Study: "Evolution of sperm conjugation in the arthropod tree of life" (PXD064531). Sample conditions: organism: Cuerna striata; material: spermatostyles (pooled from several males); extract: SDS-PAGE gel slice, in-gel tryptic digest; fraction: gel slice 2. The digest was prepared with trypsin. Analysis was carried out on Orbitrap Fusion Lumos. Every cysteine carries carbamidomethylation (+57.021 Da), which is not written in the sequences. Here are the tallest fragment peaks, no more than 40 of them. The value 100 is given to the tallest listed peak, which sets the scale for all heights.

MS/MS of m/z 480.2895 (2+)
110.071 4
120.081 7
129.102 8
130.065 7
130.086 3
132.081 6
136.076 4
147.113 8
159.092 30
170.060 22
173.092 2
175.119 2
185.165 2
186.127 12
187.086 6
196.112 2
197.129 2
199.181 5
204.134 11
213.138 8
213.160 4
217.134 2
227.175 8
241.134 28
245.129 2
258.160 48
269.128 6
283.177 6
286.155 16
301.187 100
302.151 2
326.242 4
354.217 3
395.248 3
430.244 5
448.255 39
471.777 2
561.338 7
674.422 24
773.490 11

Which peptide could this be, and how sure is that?
WVIIFPGK
Certainty: 99%

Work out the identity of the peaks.
120.081 [imm(F)]; 129.102 [y1-H2O]; 130.086 [y1-NH3]; 147.113 [y1]; 159.092 [imm(W)]; 185.165 [VI-CO internal]; 199.181 [II-CO internal]; 204.134 [y2]; 213.160 [VI internal]; 217.134 [FP-CO internal]; 227.175 [II internal]; 245.129 [FP internal]; 258.160 [a2]; 283.177 [y3-H2O]; 286.155 [b2]; 301.187 [y3]; 302.151 [FPG internal]; 326.242 [VII internal]; 430.244 [y4-H2O]; 448.255 [y4]; 471.777 [precursor-NH3++]; 561.338 [y5]; 674.422 [y6]; 773.490 [y7]

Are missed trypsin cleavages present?
The peptide contains none.

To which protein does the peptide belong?
Piwi domain-containing protein (g.29733, A0A1B6F8K3, Cuerna arida), residues 536 to 543.

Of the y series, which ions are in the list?
y1, y2, y3, y4, y5, y6 and y7.

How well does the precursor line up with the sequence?
Calculated m/z: 480.2893; error: +0.4 ppm.